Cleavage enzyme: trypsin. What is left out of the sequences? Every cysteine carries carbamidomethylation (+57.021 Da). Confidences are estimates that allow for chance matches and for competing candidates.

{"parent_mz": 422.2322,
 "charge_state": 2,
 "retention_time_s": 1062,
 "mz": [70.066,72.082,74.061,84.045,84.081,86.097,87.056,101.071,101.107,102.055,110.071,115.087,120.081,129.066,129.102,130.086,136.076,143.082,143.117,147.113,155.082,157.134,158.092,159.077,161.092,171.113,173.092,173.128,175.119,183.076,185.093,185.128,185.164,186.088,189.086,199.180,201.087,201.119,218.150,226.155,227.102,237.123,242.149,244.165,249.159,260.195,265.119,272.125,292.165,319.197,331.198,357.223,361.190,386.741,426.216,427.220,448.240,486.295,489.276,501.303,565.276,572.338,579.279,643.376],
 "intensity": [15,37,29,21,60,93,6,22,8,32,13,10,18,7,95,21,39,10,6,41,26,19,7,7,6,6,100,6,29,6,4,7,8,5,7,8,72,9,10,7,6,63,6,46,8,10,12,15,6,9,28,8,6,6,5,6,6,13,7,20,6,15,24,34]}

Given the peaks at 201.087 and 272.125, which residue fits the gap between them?
The two peaks differ by 71.038; this matches alanine (A), residue mass 71.037.

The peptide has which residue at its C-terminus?
Lysine, symbol K.

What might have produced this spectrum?
AEAAGISPK
Match probability: 0.99

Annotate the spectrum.
147.113 y1 +K, 244.165 y2 +P, 331.198 y3 +S, 501.303 y5 +GI, 572.338 y6 +A, 643.376 y7 +A, 201.087 b2 +AE, 272.125 b3 +A, 129.102 y1-H2O, 130.086 y1-NH3, 226.155 y2-H2O, 242.149 y5-H2O++, 183.076 b2-H2O, 173.092 a2, 70.066 Imm-P, 84.045 Imm-E-H2O, 84.081 Imm-K-NH3, 86.097 Imm-L/I, 101.107 Imm-K, 102.055 Imm-E

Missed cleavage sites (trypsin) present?
It has none.

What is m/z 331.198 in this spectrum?
m/z 331.198 is assigned as y3, that is, the last 3 residues (SPK), charge 1+.

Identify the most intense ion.
The peak at m/z 173.092 belongs to a2, i.e. the first 2 residues (AE), charge 1+, minus CO.